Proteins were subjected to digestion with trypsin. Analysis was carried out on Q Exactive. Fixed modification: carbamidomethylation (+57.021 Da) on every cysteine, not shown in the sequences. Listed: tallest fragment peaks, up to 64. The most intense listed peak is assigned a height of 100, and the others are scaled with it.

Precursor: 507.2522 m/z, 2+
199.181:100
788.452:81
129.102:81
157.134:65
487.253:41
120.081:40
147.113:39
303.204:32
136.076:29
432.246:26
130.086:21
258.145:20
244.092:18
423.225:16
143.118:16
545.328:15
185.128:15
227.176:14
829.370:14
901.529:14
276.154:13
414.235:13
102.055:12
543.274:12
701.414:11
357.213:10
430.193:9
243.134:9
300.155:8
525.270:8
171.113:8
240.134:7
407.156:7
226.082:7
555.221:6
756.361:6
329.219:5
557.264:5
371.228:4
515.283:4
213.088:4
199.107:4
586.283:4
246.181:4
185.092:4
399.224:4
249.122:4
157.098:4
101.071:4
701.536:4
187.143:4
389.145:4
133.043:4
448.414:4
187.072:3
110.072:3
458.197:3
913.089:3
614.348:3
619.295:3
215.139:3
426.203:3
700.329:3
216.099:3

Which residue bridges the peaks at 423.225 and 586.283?
Delta = 163.058; match: tyrosine (Y) (residue mass 163.063).

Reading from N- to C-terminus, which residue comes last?
Residue: lysine (K).

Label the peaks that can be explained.
147.113 = y1+ +K | 276.154 = y2+ +E | 423.225 = y3+ +F | 586.283 = y4+ +Y | 700.329 = y5+ +N | 829.370 = y6+ +E | 185.128 = b2+ +AL | 129.102 = y1-H2O+ | 130.086 = y1-NH3+ | 258.145 = y2-H2O+ | 157.134 = a2+ | 389.145 = internal ENY-H2O | 407.156 = internal ENY | 102.055 = Imm-E | 120.081 = Imm-F | 136.076 = Imm-Y

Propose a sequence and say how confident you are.
ALENYFEK, 0.99
Likely co-fragmented peptide: IISGVIEGVK [z=2] - 227.176 = b2+ | 246.181 = y2+ | 303.204 = y3+ | 371.228 = b4+ | 432.246 = y4+ | 545.328 = y5+ | 701.414 = y7+ | 788.452 = y8+ | 901.529 = y9+